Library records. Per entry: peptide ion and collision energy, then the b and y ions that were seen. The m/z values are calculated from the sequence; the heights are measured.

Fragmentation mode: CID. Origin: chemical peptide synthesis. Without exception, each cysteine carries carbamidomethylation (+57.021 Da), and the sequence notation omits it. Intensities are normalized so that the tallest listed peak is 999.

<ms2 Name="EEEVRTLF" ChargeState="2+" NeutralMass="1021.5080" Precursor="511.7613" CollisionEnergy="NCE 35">
<mass>166.086 259.092 279.170 380.218 382.719 388.135 429.222 447.240 487.203 536.319 635.388 643.305 744.352 764.430 857.436</mass>
<int>999 77 102 128 51 51 333 26 51 999 230 51 26 256 410</int>
<ann>"y1" "b2" "y2" "y3" "y6^2+" "b3" "b7^2+" "y7^2+" "b4" "y4" "y5" "b5" "b6" "y6" "b7"</ann>
</ms2>

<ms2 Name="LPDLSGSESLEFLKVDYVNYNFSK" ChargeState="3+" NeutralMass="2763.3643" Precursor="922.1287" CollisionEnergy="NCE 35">
<mass>326.171 381.213 439.255 495.256 517.751 526.287 583.309 658.320 670.341 688.846 745.388 758.898 772.362 799.383 808.432 818.922 865.946 871.431 883.443 886.415 939.985 947.478 983.501 997.012 999.499 1034.494 1048.023 1054.033 1091.539 1120.050 1128.542 1135.565 1149.521 1163.566 1192.586 1220.108 1248.589 1266.121 1275.610 1277.621 1309.637 1326.147 1376.684 1388.694 1489.769 1516.789 1636.837</mass>
<int>100 30 50 20 10 50 10 60 20 120 60 20 160 60 100 130 240 140 60 70 40 20 140 30 40 210 60 20 150 599 100 30 300 999 30 320 340 30 110 549 10 120 90 90 20 10 10</int>
<ann>"b3" "y3" "b4" "y4" "y8^2+" "b5" "b6" "y5" "b7" "y11^2+" "y12^2+" "b14^2+" "y6" "b8" "b15^2+" "y13^2+" "b16^2+" "y7" "y14^2+" "b9" "y15^2+" "b17^2+" "y16^2+" "b18^2+" "b10" "y8" "y17^2+" "b19^2+" "y18^2+" "y19^2+" "b11" "b20^2+" "y9" "y20^2+" "b21^2+" "y21^2+" "y10" "b22^2+" "b12" "y22^2+" "b23^2+" "y23^2+" "y11" "b13" "y12" "b14" "y13"</ann>
</ms2>

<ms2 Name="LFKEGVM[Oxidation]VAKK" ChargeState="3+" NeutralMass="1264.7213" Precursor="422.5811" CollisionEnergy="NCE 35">
<mass>147.113 261.160 275.208 296.678 337.697 346.245 374.723 389.255 411.215 439.244 445.313 503.292 518.297 560.315 575.319 576.826 592.349 674.387 748.439 877.481</mass>
<int>20 80 10 70 10 50 30 20 40 60 90 999 20 20 10 719 40 40 10 30</int>
<ann>"y1" "b2" "y2" "y5^2+" "b6^2+" "y3" "y7^2+" "b3" "b7^2+" "y8^2+" "y4" "y9^2+" "b4" "b10^2+" "b5" "y10^2+" "y5" "b6" "y7" "y8"</ann>
</ms2>

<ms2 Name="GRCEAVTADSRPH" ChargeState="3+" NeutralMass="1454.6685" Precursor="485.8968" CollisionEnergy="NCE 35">
<mass>156.077 248.635 253.130 287.624 306.148 337.158 341.667 374.160 387.682 392.191 409.231 423.200 441.725 477.244 480.714 496.263 503.203 524.230 574.240 602.280 611.290 650.807 673.309 682.327 774.356 783.374 960.420</mass>
<int>60 390 100 170 100 130 280 250 430 999 180 160 150 240 40 330 90 30 430 330 939 200 769 629 170 509 140</int>
<ann>"y1" "y4^2+" "y2" "b5^2+" "y5^2+" "b6^2+" "y6^2+" "b3" "b7^2+" "y7^2+" "y3" "b8^2+" "y8^2+" "y9^2+" "b9^2+" "y4" "b4" "b10^2+" "b5" "b11^2+" "y5" "b12^2+" "b6" "y6" "b7" "y7" "b9"</ann>
</ms2>

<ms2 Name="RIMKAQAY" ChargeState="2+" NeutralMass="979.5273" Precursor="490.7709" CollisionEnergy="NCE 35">
<mass>182.081 253.118 270.192 300.686 356.178 364.715 381.177 400.234 401.233 452.214 529.328 580.309 600.365 711.349 728.424 799.461 824.433</mass>
<int>160 130 80 70 370 120 40 400 999 20 360 60 430 230 280 50 40</int>
<ann>"y1" "y2" "b2" "b5^2+" "y6^2+" "b6^2+" "y3" "b7^2+" "b3" "y4" "b4" "y5" "b5" "y6" "b6" "b7" "y7"</ann>
</ms2>

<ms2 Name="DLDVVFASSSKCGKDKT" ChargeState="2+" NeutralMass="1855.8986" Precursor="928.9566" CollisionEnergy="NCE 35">
<mass>344.145 363.187 443.214 542.282 548.304 658.319 689.350 708.334 747.867 757.388 760.388 805.380 814.901 836.429 847.420 869.427 871.443 1010.494 1097.526 1168.563 1309.609 1315.631 1414.699 1494.726 1609.753</mass>
<int>76 30 61 30 61 15 15 91 30 91 30 106 45 227 61 999 106 61 136 121 30 151 61 45 45</int>
<ann>"b3" "y3" "b4" "b5" "y5" "y12^2+" "b6" "y6" "b14^2+" "y14^2+" "b7" "b15^2+" "y15^2+" "y7" "b8" "b16^2+" "y16^2+" "y9" "y10" "y11" "b12" "y12" "y13" "b14" "b15"</ann>
</ms2>

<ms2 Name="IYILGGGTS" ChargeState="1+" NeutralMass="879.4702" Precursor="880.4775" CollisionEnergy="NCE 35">
<mass>277.155 378.162 390.239 491.246 503.323 560.344 604.330 617.366 674.387 767.393 775.435</mass>
<int>117 117 366 549 283 250 400 333 483 33 999</int>
<ann>"b2" "y5" "b3" "y6" "b4" "b5" "y7" "b6" "b7" "y8" "b8"</ann>
</ms2>

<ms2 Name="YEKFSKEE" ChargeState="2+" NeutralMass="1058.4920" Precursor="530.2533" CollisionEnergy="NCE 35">
<mass>277.103 293.113 384.200 392.205 405.198 421.208 448.722 456.727 492.230 568.277 639.298 655.309 767.393 783.404 896.436 912.446</mass>
<int>50 360 549 30 110 90 110 539 430 230 819 80 999 210 80 80</int>
<ann>"y2" "b2" "y6^2+" "b6^2+" "y3" "b3" "y7^2+" "b7^2+" "y4" "b4" "y5" "b5" "y6" "b6" "y7" "b7"</ann>
</ms2>

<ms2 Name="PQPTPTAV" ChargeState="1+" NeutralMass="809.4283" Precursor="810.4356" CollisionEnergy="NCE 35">
<mass>387.224 424.219 488.271 585.324 622.320 693.357 713.383</mass>
<int>420 170 20 999 30 180 20</int>
<ann>"y4" "b4" "y5" "y6" "b6" "b7" "y7"</ann>
</ms2>